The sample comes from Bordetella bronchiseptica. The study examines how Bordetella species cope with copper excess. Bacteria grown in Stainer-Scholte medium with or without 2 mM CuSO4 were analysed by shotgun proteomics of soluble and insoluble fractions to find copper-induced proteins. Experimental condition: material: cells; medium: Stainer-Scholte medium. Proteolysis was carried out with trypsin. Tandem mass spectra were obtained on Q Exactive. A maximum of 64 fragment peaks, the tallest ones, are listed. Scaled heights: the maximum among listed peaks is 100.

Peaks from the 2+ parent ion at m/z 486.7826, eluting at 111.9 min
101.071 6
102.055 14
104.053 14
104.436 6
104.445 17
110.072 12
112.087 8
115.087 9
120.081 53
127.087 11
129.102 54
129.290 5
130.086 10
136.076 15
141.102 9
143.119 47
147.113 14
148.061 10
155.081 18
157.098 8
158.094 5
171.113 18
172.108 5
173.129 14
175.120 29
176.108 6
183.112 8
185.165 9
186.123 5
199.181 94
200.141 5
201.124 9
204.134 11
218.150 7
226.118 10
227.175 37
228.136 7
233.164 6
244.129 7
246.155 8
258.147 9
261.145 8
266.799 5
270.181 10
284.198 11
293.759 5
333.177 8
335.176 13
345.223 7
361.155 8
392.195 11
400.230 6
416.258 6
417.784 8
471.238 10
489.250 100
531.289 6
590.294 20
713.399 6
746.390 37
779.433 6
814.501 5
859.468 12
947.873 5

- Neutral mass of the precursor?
  That works out to 971.551 Da: (m/z − 1.00728) × 2.

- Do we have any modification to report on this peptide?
  No reportable modification.

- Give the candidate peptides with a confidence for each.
  ILGVTPGMGK
Probability: 99%

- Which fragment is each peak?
  147.11 → y1
204.13 → y2
335.18 → y3
392.20 → y4
489.25 → y5
590.29 → y6
746.39 → y8
859.47 → y9
227.18 → b2
284.20 → b3
129.10 → y1-H2O
130.09 → y1-NH3
186.12 → y2-H2O
199.18 → a2
258.15 → internal GVT
270.18 → internal LGV
104.05 → immonium M

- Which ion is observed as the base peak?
  The ion observed at m/z 489.250 is y5. It represents the last 5 residues (PGMGK), charge 1+.

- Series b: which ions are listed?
  b2 and b3.

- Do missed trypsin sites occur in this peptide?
  Missed sites: 0.

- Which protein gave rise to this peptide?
  General L-amino acid-binding periplasmic protein AapJ (aapJ_2, A0ABR4RI95), residues 274 to 283.